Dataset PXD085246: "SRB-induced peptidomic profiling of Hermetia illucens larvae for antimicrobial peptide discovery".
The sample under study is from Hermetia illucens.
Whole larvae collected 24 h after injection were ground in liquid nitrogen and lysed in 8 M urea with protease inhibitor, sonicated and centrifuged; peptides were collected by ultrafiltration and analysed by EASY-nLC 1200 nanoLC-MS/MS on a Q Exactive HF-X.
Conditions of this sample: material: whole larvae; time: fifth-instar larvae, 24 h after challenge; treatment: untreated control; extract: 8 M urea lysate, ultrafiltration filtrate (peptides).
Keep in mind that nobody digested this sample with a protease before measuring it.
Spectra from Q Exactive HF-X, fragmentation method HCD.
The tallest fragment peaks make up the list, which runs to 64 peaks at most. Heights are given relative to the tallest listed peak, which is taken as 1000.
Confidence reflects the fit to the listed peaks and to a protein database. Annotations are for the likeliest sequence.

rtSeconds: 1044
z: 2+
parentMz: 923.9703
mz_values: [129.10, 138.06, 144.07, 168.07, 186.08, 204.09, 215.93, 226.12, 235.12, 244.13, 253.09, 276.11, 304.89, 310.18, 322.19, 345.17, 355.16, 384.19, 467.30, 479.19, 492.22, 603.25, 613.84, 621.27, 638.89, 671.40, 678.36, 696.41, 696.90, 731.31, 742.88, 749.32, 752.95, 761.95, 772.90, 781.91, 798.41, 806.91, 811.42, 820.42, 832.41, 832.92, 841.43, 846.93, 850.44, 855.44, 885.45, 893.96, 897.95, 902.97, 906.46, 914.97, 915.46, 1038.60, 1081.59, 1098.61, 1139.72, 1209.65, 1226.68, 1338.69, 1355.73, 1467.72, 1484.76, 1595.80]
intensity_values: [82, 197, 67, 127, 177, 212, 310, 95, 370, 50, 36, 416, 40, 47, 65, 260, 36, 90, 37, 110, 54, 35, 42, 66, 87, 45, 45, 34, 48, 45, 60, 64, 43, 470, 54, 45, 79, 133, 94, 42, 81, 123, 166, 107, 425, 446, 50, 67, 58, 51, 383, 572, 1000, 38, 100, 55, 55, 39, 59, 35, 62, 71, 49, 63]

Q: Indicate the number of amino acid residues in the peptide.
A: Residues: 15.

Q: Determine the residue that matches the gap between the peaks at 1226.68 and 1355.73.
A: The gap equals 129.05 and corresponds to glutamate (E), which has a residue mass of 129.04.

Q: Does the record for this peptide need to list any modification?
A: No reportable modification.

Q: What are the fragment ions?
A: y2 (322.19), y9 (1098.61), y10 (1226.68), y10^2 (613.84), y11 (1355.73), y11^2 (678.36), y12 (1484.76), y12^2 (742.88), y13^2 (806.91), y14^2 (855.44), b2 (235.12), b4 (492.22), b5 (621.27), b6 (749.32), b14^2 (841.43), y5-17 (671.40), y9-17 (1081.59), y10-17 (1209.65), y11-17 (1338.69), y12-17 (1467.72), y13-17 (1595.80), y13-17^2 (798.41), y14-17^2 (846.93), b3-18 (345.17), b5-18 (603.25), b6-18 (731.31), b14-17^2 (832.92), parent-18^2 (914.97), parent-17^2 (915.46), int PQ (226.12), int PQE (355.16)

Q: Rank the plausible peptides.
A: HPQEEQPQGQPIRRF
Estimated probability: 0.99

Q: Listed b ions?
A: b2, b4, b5, b6 and b14.